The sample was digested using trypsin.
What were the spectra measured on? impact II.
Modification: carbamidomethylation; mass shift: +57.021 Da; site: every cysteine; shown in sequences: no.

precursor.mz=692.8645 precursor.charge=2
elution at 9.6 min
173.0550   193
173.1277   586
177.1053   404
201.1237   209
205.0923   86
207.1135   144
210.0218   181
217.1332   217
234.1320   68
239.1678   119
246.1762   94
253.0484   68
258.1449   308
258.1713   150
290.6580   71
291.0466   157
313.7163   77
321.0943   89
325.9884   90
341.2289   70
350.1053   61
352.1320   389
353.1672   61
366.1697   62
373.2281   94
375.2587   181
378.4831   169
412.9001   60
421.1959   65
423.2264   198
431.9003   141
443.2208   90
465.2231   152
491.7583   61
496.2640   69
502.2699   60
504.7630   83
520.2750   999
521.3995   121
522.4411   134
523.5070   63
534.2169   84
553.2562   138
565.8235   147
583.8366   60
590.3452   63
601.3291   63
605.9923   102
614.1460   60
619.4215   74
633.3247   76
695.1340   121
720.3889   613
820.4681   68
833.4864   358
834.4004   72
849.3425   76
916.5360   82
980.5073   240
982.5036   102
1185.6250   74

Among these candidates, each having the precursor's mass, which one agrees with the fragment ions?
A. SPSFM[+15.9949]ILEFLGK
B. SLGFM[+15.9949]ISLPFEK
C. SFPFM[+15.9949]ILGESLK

Candidate B. In terms of matched b and y ions, the counts are 0 for A, 7 for B and 0 for C.

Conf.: very high
Assigned peaks: a(2) 173.1277, b(2) 201.1237, b(3) 258.1449, int(GFM[+15.9949]) 352.1320, y(3) 423.2264, y(4)-H2O 502.2699, y(4) 520.2750, y(6) 720.3889, y(7) 833.4864, y(8) 980.5073